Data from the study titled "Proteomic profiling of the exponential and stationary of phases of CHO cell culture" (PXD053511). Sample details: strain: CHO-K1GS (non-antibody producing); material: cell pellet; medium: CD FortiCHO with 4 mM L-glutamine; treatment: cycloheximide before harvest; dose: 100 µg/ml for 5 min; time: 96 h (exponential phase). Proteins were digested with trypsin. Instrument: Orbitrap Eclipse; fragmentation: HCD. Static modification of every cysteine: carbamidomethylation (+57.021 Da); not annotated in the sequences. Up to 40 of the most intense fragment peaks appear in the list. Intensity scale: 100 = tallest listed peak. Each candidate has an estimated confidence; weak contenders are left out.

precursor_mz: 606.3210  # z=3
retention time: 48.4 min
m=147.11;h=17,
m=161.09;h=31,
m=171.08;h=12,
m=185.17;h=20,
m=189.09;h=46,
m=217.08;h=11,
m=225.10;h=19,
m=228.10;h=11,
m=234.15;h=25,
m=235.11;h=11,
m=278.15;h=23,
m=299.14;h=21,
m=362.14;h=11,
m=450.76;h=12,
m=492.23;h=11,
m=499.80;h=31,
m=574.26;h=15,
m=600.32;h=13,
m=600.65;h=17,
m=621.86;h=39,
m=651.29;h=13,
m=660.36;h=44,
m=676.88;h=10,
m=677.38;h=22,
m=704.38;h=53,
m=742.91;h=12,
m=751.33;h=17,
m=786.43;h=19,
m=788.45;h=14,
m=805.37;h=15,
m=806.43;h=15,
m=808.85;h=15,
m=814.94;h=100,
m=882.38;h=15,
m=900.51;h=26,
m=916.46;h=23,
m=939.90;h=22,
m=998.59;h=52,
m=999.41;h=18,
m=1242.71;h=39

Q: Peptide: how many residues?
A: Peptide length = 17 residues.

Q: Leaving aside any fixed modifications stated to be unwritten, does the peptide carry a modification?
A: No, none.

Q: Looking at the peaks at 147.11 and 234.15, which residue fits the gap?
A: A residue mass of 87.03, that of serine (S), matches the observed gap of 87.04.

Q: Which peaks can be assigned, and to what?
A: 147.11 [y1]; 161.09 [a2]; 171.08 [b2-H2O]; 189.09 [b2]; 217.08 [internal SE]; 228.10 [b3-H2O]; 234.15 [y2]; 499.80 [y9++]; 600.32 [parent-H2O+++]; 600.65 [parent-H2O+++ 13C]; 621.86 [y11++]; 660.36 [y6]; 676.88 [y12-H2O++]; 677.38 [y12-NH3++]; 742.91 [y13++]; 786.43 [y14++]; 788.45 [y7]; 806.43 [y15-NH3++]; 814.94 [y15++]; 998.59 [y9]; 1242.71 [y11]

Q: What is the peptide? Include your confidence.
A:
- STGSNQPFPIKPLSESK, 99%

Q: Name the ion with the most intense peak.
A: Identity of m/z 814.94: y15++ - the last 15 residues (GSNQPFPIKPLSESK), charge 2+.

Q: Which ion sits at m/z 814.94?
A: Peak m/z 814.94 -> y15++: the last 15 residues (GSNQPFPIKPLSESK), charge 2+.

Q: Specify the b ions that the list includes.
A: b2.